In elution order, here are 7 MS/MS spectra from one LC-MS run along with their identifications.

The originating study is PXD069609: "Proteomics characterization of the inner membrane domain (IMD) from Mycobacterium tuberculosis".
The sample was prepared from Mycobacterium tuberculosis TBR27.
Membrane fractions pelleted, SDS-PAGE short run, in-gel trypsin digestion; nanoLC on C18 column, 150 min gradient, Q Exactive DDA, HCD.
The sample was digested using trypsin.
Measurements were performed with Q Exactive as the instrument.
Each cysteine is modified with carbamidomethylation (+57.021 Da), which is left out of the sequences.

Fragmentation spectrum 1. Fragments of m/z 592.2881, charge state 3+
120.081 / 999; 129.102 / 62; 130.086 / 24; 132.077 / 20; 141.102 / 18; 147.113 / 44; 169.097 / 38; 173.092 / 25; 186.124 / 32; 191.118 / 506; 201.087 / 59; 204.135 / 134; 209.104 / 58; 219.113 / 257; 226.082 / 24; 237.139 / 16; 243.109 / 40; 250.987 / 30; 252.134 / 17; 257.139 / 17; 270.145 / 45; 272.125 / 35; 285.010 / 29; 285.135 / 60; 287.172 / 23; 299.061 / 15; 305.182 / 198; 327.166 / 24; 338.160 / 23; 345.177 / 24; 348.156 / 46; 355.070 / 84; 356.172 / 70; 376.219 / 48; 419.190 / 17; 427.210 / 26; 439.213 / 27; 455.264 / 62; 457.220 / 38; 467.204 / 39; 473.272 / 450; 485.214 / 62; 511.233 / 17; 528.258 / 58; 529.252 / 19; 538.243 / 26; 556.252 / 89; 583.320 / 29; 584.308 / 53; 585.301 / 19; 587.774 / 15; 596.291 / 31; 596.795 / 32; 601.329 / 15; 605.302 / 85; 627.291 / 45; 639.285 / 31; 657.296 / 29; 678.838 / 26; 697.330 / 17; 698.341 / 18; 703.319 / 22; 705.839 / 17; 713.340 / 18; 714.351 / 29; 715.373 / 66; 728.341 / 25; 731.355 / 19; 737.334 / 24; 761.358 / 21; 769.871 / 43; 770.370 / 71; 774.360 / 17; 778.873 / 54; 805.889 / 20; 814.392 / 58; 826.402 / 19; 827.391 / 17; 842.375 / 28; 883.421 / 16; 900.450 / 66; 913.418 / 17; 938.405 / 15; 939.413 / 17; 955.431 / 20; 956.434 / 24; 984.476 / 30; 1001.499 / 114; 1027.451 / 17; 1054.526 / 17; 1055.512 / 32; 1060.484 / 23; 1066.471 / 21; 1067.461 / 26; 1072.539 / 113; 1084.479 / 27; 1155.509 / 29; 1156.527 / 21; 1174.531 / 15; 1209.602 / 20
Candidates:
1. FAEAFHATGQNQPATGK | very high
Matched intensity: 83%
Bond coverage: 15 of 16
Organism: Mycobacterium tuberculosis
Order not fixed by the main ion series: G9-Q10
Fragment assignments: [(147.11, "y1"), (204.14, "y2"), (305.18, "y3"), (376.22, "y4"), (473.27, "y5"), (237.14, "y5^2+"), (601.33, "y6"), (715.37, "y7"), (900.45, "y9"), (1001.50, "y10"), (1072.54, "y11"), (1209.60, "y12"), (605.30, "y12^2+"), (678.84, "y13^2+"), (714.35, "y14^2+"), (778.87, "y15^2+"), (814.39, "y16^2+"), (219.11, "b2"), (348.16, "b3"), (419.19, "b4"), (703.32, "b6"), (774.36, "b7"), (1060.48, "b10"), (1174.53, "b11"), (587.77, "b11^2+"), (129.10, "y1-18"), (130.09, "y1-17"), (186.12, "y2-18"), (287.17, "y3-18"), (455.26, "y5-18"), (583.32, "y6-18"), (584.31, "y6-17"), (698.34, "y7-17"), (826.40, "y8-17"), (883.42, "y9-17"), (984.48, "y10-17"), (1054.53, "y11-18"), (1055.51, "y11-17"), (528.26, "y11-17^2+"), (596.29, "y12-18^2+"), (596.80, "y12-17^2+"), (705.84, "y14-17^2+"), (769.87, "y15-18^2+"), (770.37, "y15-17^2+"), (1156.53, "b11-18"), (191.12, "a2"), (141.10, "int. PA-28"), (169.10, "int. PA"), (173.09, "int. AT"), (201.09, "int. AE"), (209.10, "int. HA"), (243.11, "int. QN"), (252.13, "int. PAT-18"), (257.14, "int. FH-28"), (270.15, "int. PAT"), (272.13, "int. AEA"), (285.14, "int. FH"), (327.17, "int. PATG"), (356.17, "int. AFH"), (427.21, "int. AFHA"), (457.22, "int. FHAT"), (485.21, "int. EAFH"), (120.08, "immonium F"), (585.30, "y6-17 iso1"), (827.39, "y8-17 iso1")]

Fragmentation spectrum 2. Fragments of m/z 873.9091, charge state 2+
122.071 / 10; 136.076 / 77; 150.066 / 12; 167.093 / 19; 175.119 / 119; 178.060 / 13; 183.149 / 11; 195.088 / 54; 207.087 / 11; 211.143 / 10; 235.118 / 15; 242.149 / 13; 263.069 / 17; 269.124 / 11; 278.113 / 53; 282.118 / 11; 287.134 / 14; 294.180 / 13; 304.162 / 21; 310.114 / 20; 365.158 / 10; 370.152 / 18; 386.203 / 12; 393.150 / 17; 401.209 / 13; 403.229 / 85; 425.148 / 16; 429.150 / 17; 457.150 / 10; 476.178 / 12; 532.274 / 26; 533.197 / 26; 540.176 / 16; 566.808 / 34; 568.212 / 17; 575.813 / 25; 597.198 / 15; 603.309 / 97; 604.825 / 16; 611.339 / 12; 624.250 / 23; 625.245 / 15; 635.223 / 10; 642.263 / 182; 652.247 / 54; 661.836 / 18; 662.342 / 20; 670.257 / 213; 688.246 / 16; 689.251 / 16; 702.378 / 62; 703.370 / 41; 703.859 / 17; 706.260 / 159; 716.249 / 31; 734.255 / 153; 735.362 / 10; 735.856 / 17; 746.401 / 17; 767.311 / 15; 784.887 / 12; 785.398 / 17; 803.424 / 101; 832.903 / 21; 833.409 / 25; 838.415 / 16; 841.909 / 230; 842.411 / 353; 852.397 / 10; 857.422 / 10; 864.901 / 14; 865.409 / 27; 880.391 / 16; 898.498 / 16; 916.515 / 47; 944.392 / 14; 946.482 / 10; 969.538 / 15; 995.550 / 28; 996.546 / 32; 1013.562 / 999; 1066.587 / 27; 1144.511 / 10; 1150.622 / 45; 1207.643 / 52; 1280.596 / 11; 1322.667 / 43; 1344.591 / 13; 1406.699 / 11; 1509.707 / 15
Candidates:
1. GGYM[Oxidation]DGHPLTVAEVER | very high
Matched intensity: 83%
Bond coverage: 13 of 15
Organism: Mycobacterium tuberculosis
Order not fixed by the main ion series: G1-Y3
Fragment assignments: [(175.12, "y1"), (304.16, "y2"), (403.23, "y3"), (532.27, "y4"), (603.31, "y5"), (702.38, "y6"), (803.42, "y7"), (916.52, "y8"), (1013.56, "y9"), (1150.62, "y10"), (575.81, "y10^2+"), (1207.64, "y11"), (1322.67, "y12"), (661.84, "y12^2+"), (735.36, "y13^2+"), (278.11, "b3"), (425.15, "b4"), (540.18, "b5"), (597.20, "b6"), (734.26, "b7"), (944.39, "b9"), (1144.51, "b11"), (1344.59, "b13"), (287.13, "y2-17"), (386.20, "y3-17"), (898.50, "y8-18"), (995.55, "y9-18"), (566.81, "y10-18^2+"), (476.18, "b5-64"), (533.20, "b6-64"), (670.26, "b7-64"), (716.25, "b7-18"), (767.31, "b8-64"), (880.39, "b9-64"), (1280.60, "b13-64"), (706.26, "a7"), (841.91, "precursor-64^2+"), (864.90, "precursor-18^2+"), (167.09, "int. GH-28"), (183.15, "int. PL-28"), (195.09, "int. GH"), (211.14, "int. PL"), (235.12, "int. HP"), (263.07, "int. M[Oxidation]D"), (310.11, "int. DGH"), (401.21, "int. TVAE"), (457.15, "int. M[Oxidation]DGH"), (611.34, "int. PLTVAE"), (136.08, "immonium Y"), (662.34, "y12^2+ iso1"), (703.37, "y6 iso1"), (735.86, "y13^2+ iso1"), (842.41, "precursor-64^2+ iso1"), (865.41, "precursor-18^2+ iso1"), (996.55, "y9-18 iso1")]

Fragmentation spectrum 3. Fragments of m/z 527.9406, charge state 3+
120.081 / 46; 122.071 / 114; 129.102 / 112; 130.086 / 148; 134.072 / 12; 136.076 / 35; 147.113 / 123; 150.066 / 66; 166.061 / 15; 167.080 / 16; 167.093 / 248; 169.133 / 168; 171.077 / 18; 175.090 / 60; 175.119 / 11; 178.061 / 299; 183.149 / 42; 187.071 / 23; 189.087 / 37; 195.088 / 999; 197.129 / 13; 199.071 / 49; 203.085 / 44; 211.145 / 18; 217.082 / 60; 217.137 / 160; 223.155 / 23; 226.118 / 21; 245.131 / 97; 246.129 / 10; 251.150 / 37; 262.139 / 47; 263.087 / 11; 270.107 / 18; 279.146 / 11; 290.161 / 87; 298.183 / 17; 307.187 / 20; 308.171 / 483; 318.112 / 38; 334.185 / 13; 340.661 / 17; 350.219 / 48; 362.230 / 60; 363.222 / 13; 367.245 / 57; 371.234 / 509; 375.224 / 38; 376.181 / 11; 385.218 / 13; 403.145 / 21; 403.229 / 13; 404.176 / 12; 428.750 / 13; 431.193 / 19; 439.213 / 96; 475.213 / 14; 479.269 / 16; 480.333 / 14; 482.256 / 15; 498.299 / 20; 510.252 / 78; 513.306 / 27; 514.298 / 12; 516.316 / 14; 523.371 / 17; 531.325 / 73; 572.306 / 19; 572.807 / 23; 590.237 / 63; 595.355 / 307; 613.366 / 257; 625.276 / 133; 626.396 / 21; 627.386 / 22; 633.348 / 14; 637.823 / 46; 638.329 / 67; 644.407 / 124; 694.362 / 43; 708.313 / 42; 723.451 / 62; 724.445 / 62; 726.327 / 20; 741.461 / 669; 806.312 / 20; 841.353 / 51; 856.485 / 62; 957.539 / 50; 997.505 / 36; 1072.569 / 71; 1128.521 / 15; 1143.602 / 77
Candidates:
1. GHLMADTDPLRLDK | very high
Matched intensity: 80%
Bond coverage: 12 of 13
Organism: Mycobacterium tuberculosis
Order not fixed by the main ion series: G1-H2
Fragment assignments: [(147.11, "y1"), (262.14, "y2"), (375.22, "y3"), (531.33, "y4"), (644.41, "y5"), (741.46, "y6"), (371.23, "y6^2+"), (856.49, "y7"), (428.75, "y7^2+"), (957.54, "y8"), (479.27, "y8^2+"), (1072.57, "y9"), (1143.60, "y10"), (572.31, "y10^2+"), (637.82, "y11^2+"), (694.36, "y12^2+"), (195.09, "b2"), (308.17, "b3"), (439.21, "b4"), (510.25, "b5"), (625.28, "b6"), (726.33, "b7"), (841.35, "b8"), (129.10, "y1-18"), (130.09, "y1-17"), (514.30, "y4-17"), (626.40, "y5-18"), (627.39, "y5-17"), (723.45, "y6-18"), (724.45, "y6-17"), (362.23, "y6-18^2+"), (290.16, "b3-18"), (708.31, "b7-18"), (167.09, "a2"), (482.26, "a5"), (175.09, "int. MA-28"), (183.15, "int. PL-28"), (187.07, "int. AD"), (189.09, "int. DT-28"), (199.07, "int. DT-18"), (203.09, "int. MA"), (211.15, "int. PL"), (217.08, "int. DT"), (217.14, "int. LM-28"), (223.16, "int. HL-28"), (245.13, "int. LM"), (251.15, "int. HL"), (318.11, "int. MAD"), (367.25, "int. PLR"), (385.22, "int. RLD"), (403.15, "int. ADTD"), (431.19, "int. LMAD"), (480.33, "int. PLRL"), (498.30, "int. LRLD"), (595.36, "int. PLRLD"), (572.81, "y10^2+ iso1"), (638.33, "y11^2+ iso1")]

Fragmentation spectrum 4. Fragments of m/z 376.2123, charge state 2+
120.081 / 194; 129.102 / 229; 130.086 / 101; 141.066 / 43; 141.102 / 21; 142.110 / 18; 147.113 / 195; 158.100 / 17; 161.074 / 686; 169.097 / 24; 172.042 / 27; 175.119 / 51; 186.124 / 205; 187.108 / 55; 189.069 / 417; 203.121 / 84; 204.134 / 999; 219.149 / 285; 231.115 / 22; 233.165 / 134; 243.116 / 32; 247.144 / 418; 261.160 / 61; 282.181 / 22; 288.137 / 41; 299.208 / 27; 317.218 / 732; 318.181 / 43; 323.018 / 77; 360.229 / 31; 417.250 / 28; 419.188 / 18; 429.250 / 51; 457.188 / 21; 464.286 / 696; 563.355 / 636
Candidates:
1. GMVFLGK | very high
Matched intensity: 94%
Bond coverage: 5 of 6
Organism: Mycobacterium tuberculosis
Order not fixed by the main ion series: G1-M2
Fragment assignments: [(147.11, "y1"), (204.13, "y2"), (317.22, "y3"), (464.29, "y4"), (563.36, "y5"), (282.18, "y5^2+"), (189.07, "b2"), (288.14, "b3"), (129.10, "y1-18"), (130.09, "y1-17"), (186.12, "y2-18"), (187.11, "y2-17"), (299.21, "y3-18"), (161.07, "a2"), (203.12, "int. MV-28"), (219.15, "int. VF-28"), (231.12, "int. MV"), (233.17, "int. FL-28"), (247.14, "int. VF"), (261.16, "int. FL"), (318.18, "int. FLG"), (360.23, "int. VFL"), (417.25, "int. VFLG"), (120.08, "immonium F")]

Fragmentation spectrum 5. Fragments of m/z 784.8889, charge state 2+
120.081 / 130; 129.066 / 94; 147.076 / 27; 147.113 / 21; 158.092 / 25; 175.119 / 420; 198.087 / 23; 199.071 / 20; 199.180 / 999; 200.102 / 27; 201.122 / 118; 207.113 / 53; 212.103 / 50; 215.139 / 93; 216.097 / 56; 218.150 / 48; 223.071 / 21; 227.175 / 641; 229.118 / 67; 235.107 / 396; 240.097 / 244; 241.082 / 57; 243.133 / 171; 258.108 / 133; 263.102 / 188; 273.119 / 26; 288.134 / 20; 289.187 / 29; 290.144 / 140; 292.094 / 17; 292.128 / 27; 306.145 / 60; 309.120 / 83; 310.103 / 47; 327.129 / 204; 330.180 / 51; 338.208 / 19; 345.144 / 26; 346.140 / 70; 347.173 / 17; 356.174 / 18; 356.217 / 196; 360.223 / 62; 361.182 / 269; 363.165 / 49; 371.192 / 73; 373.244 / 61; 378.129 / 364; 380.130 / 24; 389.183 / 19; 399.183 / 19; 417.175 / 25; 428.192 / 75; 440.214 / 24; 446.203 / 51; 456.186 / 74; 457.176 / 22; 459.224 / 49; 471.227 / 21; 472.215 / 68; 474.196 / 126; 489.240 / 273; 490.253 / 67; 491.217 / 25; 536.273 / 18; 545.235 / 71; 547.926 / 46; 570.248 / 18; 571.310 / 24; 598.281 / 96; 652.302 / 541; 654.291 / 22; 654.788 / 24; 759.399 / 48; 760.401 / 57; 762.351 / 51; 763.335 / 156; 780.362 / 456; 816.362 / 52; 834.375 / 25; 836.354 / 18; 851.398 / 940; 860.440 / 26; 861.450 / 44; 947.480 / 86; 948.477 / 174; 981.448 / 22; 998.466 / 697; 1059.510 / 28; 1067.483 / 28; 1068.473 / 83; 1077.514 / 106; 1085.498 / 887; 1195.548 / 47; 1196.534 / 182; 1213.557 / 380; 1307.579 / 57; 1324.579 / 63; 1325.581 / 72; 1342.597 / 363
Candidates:
1. LLEQSFAQYQADR | very high
Matched intensity: 77%
Bond coverage: 11 of 12
Organism: Mycobacterium tuberculosis
Order not fixed by the main ion series: none
Fragment assignments: [(175.12, "y1"), (290.14, "y2"), (361.18, "y3"), (489.24, "y4"), (652.30, "y5"), (780.36, "y6"), (851.40, "y7"), (998.47, "y8"), (1085.50, "y9"), (1213.56, "y10"), (1342.60, "y11"), (227.18, "b2"), (356.22, "b3"), (571.31, "b5"), (158.09, "y1-17"), (273.12, "y2-17"), (471.23, "y4-18"), (472.22, "y4-17"), (762.35, "y6-18"), (763.34, "y6-17"), (834.38, "y7-17"), (981.45, "y8-17"), (1067.48, "y9-18"), (1068.47, "y9-17"), (1195.55, "y10-18"), (1196.53, "y10-17"), (598.28, "y10-18^2+"), (1324.58, "y11-18"), (1325.58, "y11-17"), (338.21, "b3-18"), (199.18, "a2"), (198.09, "int. QS-18"), (200.10, "int. AQ"), (207.11, "int. SF-28"), (215.14, "int. LE-28"), (216.10, "int. QS"), (235.11, "int. SF"), (240.10, "int. EQ-18"), (243.13, "int. LE"), (258.11, "int. EQ"), (288.13, "int. SFA-18"), (292.13, "int. QY"), (306.15, "int. SFA"), (327.13, "int. EQS-18"), (345.14, "int. EQS"), (347.17, "int. FAQ"), (363.17, "int. QSF"), (371.19, "int. LEQ"), (491.22, "int. AQYQ"), (120.08, "immonium F")]

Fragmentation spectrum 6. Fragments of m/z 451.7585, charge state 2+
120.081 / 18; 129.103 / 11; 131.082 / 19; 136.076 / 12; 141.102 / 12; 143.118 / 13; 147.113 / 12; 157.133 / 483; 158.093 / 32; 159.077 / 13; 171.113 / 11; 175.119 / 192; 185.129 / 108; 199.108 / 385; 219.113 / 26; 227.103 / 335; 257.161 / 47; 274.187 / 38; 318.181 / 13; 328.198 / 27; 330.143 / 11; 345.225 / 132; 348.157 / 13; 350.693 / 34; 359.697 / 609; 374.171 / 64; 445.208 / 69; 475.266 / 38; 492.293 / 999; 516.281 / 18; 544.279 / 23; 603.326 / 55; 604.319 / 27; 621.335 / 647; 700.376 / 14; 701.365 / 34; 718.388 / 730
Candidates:
1. ALPEFAVR | very high
Matched intensity: 98%
Bond coverage: 6 of 7
Organism: Mycobacterium tuberculosis
Order not fixed by the main ion series: A1-L2
Fragment assignments: [(175.12, "y1"), (274.19, "y2"), (345.23, "y3"), (492.29, "y4"), (621.34, "y5"), (718.39, "y6"), (359.70, "y6^2+"), (185.13, "b2"), (158.09, "y1-17"), (257.16, "y2-17"), (328.20, "y3-17"), (475.27, "y4-17"), (603.33, "y5-18"), (700.38, "y6-18"), (701.37, "y6-17"), (350.69, "y6-18^2+"), (157.13, "a2"), (143.12, "int. AV-28"), (171.11, "int. AV"), (199.11, "int. PE-28"), (219.11, "int. FA"), (227.10, "int. PE"), (318.18, "int. FAV"), (330.14, "int. EFA-18"), (348.16, "int. EFA"), (374.17, "int. PEF"), (445.21, "int. PEFA"), (544.28, "int. PEFAV"), (120.08, "immonium F"), (604.32, "y5-18 iso1")]

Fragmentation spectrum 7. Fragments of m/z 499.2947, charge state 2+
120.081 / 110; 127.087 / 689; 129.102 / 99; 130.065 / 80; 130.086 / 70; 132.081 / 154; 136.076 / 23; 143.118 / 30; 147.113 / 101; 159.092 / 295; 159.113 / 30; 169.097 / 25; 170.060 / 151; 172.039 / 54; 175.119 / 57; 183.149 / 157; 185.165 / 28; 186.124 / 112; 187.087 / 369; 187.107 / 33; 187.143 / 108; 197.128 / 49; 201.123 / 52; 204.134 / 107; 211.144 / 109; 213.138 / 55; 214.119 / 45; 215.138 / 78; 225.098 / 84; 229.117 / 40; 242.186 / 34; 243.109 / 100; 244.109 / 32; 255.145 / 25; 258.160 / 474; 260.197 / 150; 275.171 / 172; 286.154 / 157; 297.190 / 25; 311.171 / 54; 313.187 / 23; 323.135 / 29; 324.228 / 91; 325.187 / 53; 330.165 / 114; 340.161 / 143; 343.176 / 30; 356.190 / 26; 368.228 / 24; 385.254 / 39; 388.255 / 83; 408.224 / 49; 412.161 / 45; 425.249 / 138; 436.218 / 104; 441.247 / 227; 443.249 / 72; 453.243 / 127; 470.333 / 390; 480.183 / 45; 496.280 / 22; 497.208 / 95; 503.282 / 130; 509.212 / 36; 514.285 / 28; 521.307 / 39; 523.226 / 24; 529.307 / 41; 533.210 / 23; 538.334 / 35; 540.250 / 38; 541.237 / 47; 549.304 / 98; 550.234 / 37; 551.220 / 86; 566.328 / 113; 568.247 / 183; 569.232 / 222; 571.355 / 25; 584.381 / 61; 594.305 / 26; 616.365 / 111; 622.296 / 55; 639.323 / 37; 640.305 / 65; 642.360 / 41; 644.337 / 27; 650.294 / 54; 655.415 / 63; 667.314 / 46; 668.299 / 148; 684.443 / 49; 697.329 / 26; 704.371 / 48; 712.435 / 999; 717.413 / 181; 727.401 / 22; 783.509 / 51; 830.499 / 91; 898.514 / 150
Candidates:
1. VWGANPILK | very high
Matched intensity: 37%
Bond coverage: 7 of 8
Organism: Mycobacterium tuberculosis
Order not fixed by the main ion series: P6-I7
Fragment assignments: [(147.11, "y1"), (260.20, "y2"), (470.33, "y4"), (584.38, "y5"), (655.42, "y6"), (712.44, "y7"), (898.51, "y8"), (286.15, "b2"), (343.18, "b3"), (129.10, "y1-18"), (130.09, "y1-17"), (242.19, "y2-18"), (441.25, "y8-17^2+"), (258.16, "a2"), (243.11, "int. GAN"), (324.23, "int. PIL"), (325.19, "int. NPI"), (340.16, "int. GANP"), (159.09, "immonium W"), (244.11, "int. GAN iso1")]